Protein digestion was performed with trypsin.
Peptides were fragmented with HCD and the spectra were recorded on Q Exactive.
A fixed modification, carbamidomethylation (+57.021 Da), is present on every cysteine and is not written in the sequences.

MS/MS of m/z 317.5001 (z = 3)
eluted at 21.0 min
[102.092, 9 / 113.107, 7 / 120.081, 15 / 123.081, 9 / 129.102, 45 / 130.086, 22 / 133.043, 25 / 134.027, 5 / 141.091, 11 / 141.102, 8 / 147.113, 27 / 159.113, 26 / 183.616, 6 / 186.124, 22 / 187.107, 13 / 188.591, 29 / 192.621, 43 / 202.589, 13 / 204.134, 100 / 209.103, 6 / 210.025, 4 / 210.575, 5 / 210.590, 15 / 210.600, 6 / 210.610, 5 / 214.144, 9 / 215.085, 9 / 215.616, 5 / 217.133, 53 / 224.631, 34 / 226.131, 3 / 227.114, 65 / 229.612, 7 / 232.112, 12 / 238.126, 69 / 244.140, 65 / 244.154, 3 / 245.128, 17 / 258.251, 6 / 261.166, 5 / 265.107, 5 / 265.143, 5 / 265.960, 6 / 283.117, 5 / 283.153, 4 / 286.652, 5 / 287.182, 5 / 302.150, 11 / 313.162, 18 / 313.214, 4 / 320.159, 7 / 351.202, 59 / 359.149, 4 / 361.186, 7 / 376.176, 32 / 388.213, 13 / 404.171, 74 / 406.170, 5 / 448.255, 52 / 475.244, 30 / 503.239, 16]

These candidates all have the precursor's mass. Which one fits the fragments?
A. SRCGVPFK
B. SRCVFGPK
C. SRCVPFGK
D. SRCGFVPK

Chosen: C (SRCVPFGK).

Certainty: 99%
Annotated peaks: 204.134: y2+, 404.171: b3+, 227.114: b2-NH3+, 244.140: b2+, 351.202: y3+, 217.133: PF-CO internal, 448.255: y4+, 129.102: y1-H2O+, 224.631: y4++, 376.176: a3+, 475.244: a4+, 147.113: y1+, 133.043: imm(C(cam)), 186.124: y2-H2O+, 130.086: y1-NH3+, 245.128: PF internal, 503.239: b4+, 120.081: imm(F), 187.107: y2-NH3+, 202.589: b3++, 302.150: PFG internal, 226.131: b2-H2O+